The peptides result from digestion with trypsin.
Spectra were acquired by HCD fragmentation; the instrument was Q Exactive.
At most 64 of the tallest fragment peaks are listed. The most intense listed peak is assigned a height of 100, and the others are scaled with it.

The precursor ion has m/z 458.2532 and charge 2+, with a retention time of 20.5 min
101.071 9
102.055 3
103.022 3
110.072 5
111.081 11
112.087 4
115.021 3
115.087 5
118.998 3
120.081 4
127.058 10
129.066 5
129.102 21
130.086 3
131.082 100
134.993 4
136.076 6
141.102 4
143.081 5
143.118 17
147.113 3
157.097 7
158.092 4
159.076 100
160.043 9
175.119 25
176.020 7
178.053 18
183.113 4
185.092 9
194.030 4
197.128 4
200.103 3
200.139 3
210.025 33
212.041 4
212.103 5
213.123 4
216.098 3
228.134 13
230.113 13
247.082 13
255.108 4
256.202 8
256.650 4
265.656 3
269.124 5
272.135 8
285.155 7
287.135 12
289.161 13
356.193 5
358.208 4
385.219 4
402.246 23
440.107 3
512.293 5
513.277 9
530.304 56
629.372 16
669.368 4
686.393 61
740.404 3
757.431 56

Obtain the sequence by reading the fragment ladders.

The precursor, m/z 458.2532 with charge state 2+, has neutral mass 914.492 Da.

Starting from water plus a proton (19.018), the y series reads from the C-terminus:
y1 175.119: +156.101 = R
y2 289.161: +114.042 = N
y3 402.246: +113.085 = L/I
y4 530.304: +128.058 = Q
y5 629.372: +99.068 = V
y6 686.393: +57.021 = G
y7 757.431: +71.038 = A
Last y -> MH+ (whole peptide): 158.07 = a gap (could be A + S, or G + T, in either order)

From the N-terminus, the b series, with one proton (1.007) as its origin:
b2 159.076: +158.069 = a gap (could be A + S, or G + T, in either order)
b3 230.113: +71.037 = A
b4 287.135: +57.022 = G

Putting the steps together: <gap 158.069>AGVQLNR. This is not a full sequence. I and L are not distinguished.

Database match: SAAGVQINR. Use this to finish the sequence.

- SA: calculated 158.069, observed 158.069
Its calculated mass is 914.493 Da, and the precursor gives 914.492.

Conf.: 0.99
Marked peaks: 175.119 = y1 | 289.161 = y2 | 402.246 = y3 | 530.304 = y4 | 265.656 = y4²⁺ | 629.372 = y5 | 686.393 = y6 | 757.431 = y7 | 159.076 = b2 | 230.113 = b3 | 287.135 = b4 | 158.092 = y1-NH3 | 272.135 = y2-NH3 | 385.219 = y3-NH3 | 512.293 = y4-H2O | 513.277 = y4-NH3 | 669.368 = y6-NH3 | 740.404 = y7-NH3 | 212.103 = b3-H2O | 269.124 = b4-H2O | 131.082 = a2 | 115.087 = int AA-CO | 129.066 = int AG | 129.102 = int GV-CO | 143.081 = int AA | 157.097 = int GV | 200.103 = int AAG | 200.139 = int VQ-CO | 228.134 = int VQ | 285.155 = int GVQ | 356.193 = int QIN | 101.071 = imm(Q) | 112.087 = imm(R-NH3)